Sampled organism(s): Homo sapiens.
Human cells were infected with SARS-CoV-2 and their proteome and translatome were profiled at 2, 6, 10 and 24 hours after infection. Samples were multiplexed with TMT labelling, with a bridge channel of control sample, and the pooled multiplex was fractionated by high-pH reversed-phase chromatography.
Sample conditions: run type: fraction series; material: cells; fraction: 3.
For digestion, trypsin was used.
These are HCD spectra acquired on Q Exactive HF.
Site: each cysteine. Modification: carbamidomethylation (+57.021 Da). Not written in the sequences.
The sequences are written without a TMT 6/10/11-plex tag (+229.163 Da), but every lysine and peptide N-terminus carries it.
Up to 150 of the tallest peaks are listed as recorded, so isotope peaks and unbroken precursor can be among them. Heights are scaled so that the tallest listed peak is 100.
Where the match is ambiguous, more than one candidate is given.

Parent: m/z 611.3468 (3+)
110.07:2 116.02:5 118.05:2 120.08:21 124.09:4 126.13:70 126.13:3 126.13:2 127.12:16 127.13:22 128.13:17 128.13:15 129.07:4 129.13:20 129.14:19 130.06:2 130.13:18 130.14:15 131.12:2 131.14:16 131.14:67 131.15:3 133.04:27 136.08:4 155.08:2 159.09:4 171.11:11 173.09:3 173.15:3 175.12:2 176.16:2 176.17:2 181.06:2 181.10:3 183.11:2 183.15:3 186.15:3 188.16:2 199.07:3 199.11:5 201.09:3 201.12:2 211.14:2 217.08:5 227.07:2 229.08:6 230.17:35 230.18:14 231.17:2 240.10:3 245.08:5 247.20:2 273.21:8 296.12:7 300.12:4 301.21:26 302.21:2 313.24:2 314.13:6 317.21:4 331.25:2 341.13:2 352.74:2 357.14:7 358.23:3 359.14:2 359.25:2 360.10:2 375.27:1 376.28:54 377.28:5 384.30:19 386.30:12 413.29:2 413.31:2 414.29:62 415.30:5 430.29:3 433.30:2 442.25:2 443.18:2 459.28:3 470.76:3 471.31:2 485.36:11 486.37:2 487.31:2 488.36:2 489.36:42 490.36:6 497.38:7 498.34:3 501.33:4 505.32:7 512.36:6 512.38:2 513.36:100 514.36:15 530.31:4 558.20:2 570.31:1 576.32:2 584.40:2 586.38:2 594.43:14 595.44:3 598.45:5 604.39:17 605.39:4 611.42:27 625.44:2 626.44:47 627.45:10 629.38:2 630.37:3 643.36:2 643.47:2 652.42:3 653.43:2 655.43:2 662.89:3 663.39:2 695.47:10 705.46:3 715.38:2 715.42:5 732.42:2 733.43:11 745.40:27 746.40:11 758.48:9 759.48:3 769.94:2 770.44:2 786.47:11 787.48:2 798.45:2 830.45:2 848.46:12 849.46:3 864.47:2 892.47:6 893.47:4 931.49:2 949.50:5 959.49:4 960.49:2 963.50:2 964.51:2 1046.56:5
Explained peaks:
376.28  y(1) +K
489.36  y(2) +L
604.39  y(3) +D
733.43  y(4) +E
848.46  y(5) +D
949.50  y(6) +T
1046.56  y(7) +P
301.21  b(1) +A
414.29  b(2) +I
513.36  b(3) +V
626.44  b(4) +I
786.47  b(5) +C
359.25  y(1)-NH3
586.38  y(3)-H2O
715.42  y(4)-H2O
830.45  y(5)-H2O
931.49  y(6)-H2O
273.21  a(1)
386.30  a(2)
485.36  a(3)
598.45  a(4)
758.48  a(5)
171.11  internal-PT-CO
181.10  internal-PT-H2O
199.07  internal-TD-H2O
199.11  internal-PT
217.08  internal-TD
227.07  internal-DE-H2O
245.08  internal-DE
296.12  internal-PTD-H2O
314.13  internal-PTD
341.13  internal-CPT-H2O
359.14  internal-CPT
360.10  internal-DED
443.18  internal-PTDE
558.20  internal-PTDED
133.04  imm. C(cam)
230.17  whole tag
126.13  reporter ion
126.13  reporter ion
126.13  reporter ion
127.12  reporter ion
127.13  reporter ion
128.13  reporter ion
128.13  reporter ion
129.13  reporter ion
129.14  reporter ion
130.13  reporter ion
130.14  reporter ion
131.14  reporter ion
131.14  reporter ion
131.15  reporter ion
231.17  whole tag 13C
302.21  b(1) 13C
377.28  y(1) 13C
415.30  b(2) 13C
486.37  a(3) 13C
490.36  y(2) 13C
514.36  b(3) 13C
605.39  y(3) 13C
627.45  b(4) 13C
759.48  a(5) 13C
787.48  b(5) 13C
849.46  y(5) 13C
Rank 1: AIVICPTDEDLK, probability 0.99
PTMs: only the fixed ones | Calculated monoisotopic mass: 1831.0167 Da | Mass error: +1.0 ppm | Intensity explained: 72% | Backbone bonds with an ion: 11 of 11 | Source protein: Heterogeneous nuclear ribonucleoprotein U-like protein 1 (HNRNPUL1, Q9BUJ2) | Location: 528-539